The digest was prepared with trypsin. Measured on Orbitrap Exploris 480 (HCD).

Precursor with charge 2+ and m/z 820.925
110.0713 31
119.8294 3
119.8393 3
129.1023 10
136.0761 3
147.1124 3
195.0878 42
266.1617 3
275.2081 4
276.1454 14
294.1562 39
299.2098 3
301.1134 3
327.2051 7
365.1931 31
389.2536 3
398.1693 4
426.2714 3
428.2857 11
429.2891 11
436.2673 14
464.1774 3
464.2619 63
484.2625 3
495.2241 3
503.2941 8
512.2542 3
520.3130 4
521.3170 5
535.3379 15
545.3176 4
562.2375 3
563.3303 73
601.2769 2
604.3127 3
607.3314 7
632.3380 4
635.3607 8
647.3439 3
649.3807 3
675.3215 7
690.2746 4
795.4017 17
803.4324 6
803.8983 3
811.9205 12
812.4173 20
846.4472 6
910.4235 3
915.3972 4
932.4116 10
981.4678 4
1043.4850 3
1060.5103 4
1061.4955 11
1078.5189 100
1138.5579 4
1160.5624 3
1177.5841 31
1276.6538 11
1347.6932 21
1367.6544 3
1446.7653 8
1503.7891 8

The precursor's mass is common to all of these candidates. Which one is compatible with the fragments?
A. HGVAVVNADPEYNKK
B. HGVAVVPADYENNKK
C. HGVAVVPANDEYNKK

Choose B, HGVAVVPADYENNKK. Totals of matched b and y ions: 14 for A, 21 for B and 16 for C.

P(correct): 0.99
Annotated peaks: 110.0713 -> immonium H; 129.1023 -> y1-18; 136.0761 -> immonium Y; 147.1124 -> y1; 195.0878 -> b2; 266.1617 -> a3; 275.2081 -> y2; 276.1454 -> b3-18; 294.1562 -> b3; 327.2051 -> internal GVAV; 365.1931 -> b4; 389.2536 -> y3; 436.2673 -> a5; 464.2619 -> b5; 503.2941 -> y4; 535.3379 -> a6; 545.3176 -> b6-18; 563.3303 -> b6; 632.3380 -> y5; 690.2746 -> internal PADYEN; 795.4017 -> y6; 811.9205 -> precursor-18^2; 812.4173 -> precursor-17^2; 846.4472 -> b9; 910.4235 -> y7; 981.4678 -> y8; 1060.5103 -> y9-18; 1061.4955 -> y9-17; 1078.5189 -> y9; 1138.5579 -> b11; 1160.5624 -> y10-17; 1177.5841 -> y10; 1276.6538 -> y11; 1347.6932 -> y12; 1446.7653 -> y13; 1503.7891 -> y14